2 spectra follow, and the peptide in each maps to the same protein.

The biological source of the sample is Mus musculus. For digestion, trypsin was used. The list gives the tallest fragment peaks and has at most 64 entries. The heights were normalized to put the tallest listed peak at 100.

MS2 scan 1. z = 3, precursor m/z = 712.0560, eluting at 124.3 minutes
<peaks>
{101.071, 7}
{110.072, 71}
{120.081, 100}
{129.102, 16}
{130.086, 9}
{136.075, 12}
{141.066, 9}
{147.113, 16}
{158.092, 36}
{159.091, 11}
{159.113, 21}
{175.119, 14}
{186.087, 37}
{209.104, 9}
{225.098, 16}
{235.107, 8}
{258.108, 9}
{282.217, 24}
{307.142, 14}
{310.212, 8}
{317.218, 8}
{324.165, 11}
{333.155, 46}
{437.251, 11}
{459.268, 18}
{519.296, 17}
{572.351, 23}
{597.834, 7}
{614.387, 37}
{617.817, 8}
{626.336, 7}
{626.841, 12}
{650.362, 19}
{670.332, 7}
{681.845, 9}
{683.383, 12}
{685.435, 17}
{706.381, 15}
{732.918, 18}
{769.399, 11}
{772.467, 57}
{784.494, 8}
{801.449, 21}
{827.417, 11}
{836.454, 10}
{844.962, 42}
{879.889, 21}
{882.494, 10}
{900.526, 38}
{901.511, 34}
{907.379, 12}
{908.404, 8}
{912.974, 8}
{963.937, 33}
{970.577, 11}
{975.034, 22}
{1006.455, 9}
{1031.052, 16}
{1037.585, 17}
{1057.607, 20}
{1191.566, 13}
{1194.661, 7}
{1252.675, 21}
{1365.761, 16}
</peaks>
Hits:
- NAFLSHVISQHQSLLGNIR	near certain
Peak annotations: 175.119 is y1, 459.268 is y4, 572.351 is y5, 685.435 is y6, 772.467 is y7, 900.526 is y8, 1037.585 is y9, 519.296 is y9^2, 1252.675 is y11, 626.841 is y11^2, 1365.761 is y12, 683.383 is y12^2, 732.918 is y13^2, 801.449 is y14^2, 844.962 is y15^2, 901.511 is y16^2, 975.034 is y17^2, 650.362 is y17^3, 186.087 is b2, 333.155 is b3, 670.332 is b6, 769.399 is b7, 617.817 is b11^2, 681.845 is b12^2, 836.454 is y15-NH3^2, 158.092 is a2, 706.381 is precursor-NH3^3, 225.098 is SH internal, 324.165 is SHV internal, 437.251 is LSHV internal, 101.071 is imm Q, 110.072 is imm H, 120.081 is imm F

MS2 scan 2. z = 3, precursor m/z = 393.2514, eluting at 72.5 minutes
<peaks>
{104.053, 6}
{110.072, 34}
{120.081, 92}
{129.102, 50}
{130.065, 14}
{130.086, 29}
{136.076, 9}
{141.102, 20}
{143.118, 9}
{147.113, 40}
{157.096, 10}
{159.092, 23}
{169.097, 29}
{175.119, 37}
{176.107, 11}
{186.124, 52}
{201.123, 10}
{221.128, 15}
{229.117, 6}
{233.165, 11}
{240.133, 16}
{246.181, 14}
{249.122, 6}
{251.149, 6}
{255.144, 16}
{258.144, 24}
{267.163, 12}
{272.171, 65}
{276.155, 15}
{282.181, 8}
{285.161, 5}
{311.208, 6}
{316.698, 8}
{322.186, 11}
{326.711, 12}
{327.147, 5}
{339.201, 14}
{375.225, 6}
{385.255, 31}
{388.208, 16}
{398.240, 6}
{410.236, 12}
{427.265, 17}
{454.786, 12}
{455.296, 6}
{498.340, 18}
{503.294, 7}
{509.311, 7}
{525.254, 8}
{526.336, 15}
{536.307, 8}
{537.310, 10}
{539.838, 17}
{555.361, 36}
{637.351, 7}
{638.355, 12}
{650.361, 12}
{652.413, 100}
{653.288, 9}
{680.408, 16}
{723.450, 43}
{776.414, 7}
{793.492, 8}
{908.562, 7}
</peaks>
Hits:
- VGLK[Carbamidomethyl]APGIIPR	very likely
Peak annotations: 175.119 is y1, 272.171 is y2, 385.255 is y3, 498.340 is y4, 555.361 is y5, 652.413 is y6, 326.711 is y6^2, 723.450 is y7, 908.562 is y8, 454.786 is y8^2, 539.838 is y10^2, 157.096 is b2, 455.296 is b4, 526.336 is b5, 680.408 is b7, 793.492 is b8, 255.144 is y2-NH3, 509.311 is b5-NH3, 129.102 is a2, 141.102 is AP-CO internal, 169.097 is AP internal, 339.201 is APGI internal, 427.265 is GLK[Carbamidomethyl]A internal

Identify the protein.
ATP synthase F(1) complex subunit alpha, mitochondrial (Atp5f1a, Q03265).

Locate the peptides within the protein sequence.
VGLKAPGIIPR (172-182), NAFLSHVISQHQSLLGNIR (509-527).

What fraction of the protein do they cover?
Coverage = 30/553 residues = 5%.